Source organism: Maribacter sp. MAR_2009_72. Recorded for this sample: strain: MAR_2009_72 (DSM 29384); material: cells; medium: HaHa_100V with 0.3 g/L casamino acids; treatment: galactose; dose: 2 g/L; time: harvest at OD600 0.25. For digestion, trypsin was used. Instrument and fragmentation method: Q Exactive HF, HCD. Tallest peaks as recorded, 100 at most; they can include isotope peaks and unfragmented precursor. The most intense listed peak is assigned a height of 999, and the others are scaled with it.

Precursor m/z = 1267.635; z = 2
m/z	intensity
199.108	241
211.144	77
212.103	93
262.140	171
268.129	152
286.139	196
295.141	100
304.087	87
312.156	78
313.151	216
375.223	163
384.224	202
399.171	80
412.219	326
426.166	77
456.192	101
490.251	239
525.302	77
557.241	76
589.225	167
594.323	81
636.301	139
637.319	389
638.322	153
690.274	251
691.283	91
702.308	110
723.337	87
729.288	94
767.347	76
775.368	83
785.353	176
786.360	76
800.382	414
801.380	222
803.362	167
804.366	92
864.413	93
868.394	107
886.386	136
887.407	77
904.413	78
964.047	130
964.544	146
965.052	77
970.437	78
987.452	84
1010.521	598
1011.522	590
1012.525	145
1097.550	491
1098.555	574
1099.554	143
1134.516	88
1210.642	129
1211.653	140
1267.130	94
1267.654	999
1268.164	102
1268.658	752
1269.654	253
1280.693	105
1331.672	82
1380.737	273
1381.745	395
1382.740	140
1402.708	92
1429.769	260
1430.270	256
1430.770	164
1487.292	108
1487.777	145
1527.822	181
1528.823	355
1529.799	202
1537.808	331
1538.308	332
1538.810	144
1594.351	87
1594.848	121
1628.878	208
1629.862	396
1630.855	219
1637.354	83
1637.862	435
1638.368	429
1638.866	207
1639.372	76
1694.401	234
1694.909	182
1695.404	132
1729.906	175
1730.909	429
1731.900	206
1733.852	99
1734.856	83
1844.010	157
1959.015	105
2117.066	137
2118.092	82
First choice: TPSM[Oxidation]GSDLTTFLGLSPIYFDLDK
Assignment confidence: fairly confident
Other contenders: none
PTMs: oxidation on M4
Monoisotopic mass: 2533.2298 Da
Explained intensity: 33%
Backbone bonds with an ion: 13 of 22
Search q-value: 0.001
Observed mass: 2533.255 Da
Ion assignments:
* 199.11 = b2+
* 262.14 = y2+
* 268.13 = b3-H2O+
* 286.14 = b3+
* 375.22 = y3+
* 426.17 = int(YFD)
* 490.25 = y4+
* 636.30 = int(PIYFD)
* 637.32 = y5+
* 638.32 = y5+ M+1
* 800.38 = y6+
* 801.38 = y6+ M+1
* 1010.52 = y8+
* 1011.52 = y8+ M+1
* 1012.53 = y8+ M+2
* 1097.55 = y9+
* 1098.56 = y9+ M+1
* 1099.55 = y9+ M+2
* 1210.64 = y10+
* 1211.65 = y10+ M+1
* 1380.74 = y12+
* 1381.75 = y12+ M+1
* 1382.74 = y12+ M+2
* 1527.82 = y13+
* 1729.91 = y15+